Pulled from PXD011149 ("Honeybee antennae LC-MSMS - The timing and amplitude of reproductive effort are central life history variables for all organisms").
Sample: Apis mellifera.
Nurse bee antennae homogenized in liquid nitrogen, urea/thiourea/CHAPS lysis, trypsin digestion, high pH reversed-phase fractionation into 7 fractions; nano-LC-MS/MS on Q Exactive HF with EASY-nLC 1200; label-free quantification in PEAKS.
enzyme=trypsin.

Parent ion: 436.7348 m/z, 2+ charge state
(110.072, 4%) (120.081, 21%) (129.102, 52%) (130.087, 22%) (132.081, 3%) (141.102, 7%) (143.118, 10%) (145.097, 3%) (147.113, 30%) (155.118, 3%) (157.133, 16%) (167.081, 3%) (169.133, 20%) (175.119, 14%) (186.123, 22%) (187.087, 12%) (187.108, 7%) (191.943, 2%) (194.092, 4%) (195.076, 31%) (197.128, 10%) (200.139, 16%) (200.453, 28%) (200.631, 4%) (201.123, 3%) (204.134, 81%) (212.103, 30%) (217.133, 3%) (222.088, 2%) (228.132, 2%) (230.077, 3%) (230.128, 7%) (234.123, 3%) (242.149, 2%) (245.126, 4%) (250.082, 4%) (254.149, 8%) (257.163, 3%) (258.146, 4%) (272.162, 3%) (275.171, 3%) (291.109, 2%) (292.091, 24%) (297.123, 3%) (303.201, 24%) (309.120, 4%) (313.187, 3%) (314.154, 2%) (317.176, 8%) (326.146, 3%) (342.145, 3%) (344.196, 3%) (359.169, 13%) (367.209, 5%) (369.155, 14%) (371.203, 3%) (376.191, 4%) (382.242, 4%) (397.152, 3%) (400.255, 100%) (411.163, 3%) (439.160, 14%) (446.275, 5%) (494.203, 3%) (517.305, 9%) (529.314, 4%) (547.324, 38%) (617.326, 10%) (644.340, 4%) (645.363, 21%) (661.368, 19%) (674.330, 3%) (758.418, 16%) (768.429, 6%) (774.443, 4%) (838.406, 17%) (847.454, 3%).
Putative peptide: NPNFPVGK (confidence 0.99)
Modified residues: none
Monoisotopic mass: 871.4552 Da
Mass error: -0.2 ppm
Share of listed intensity explained: 63%
Bonds covered: 7 of 7
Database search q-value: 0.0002
Species: Apis mellifera
Neutral mass: 871.455 Da
Interpreted peaks: 120.08 = immonium F, 129.10 = y1-H2O, 130.09 = y1-NH3, 147.11 = y1, 169.13 = internal-PV-CO, 186.12 = y2-H2O, 187.11 = y2-NH3, 194.09 = b2-H2O, 195.08 = b2-NH3, 197.13 = internal-PV, 200.63 = y4²⁺, 204.13 = y2, 212.10 = b2, 217.13 = internal-FP-CO, 245.13 = internal-FP, 254.15 = internal-PVG, 303.20 = y3, 309.12 = b3-NH3, 326.15 = b3, 344.20 = internal-FPV, 359.17 = internal-PNF, 371.20 = y7-NH3²⁺, 382.24 = y4-H2O, 400.26 = y4, 547.32 = y5, 644.34 = y6-NH3, 661.37 = y6, 758.42 = y7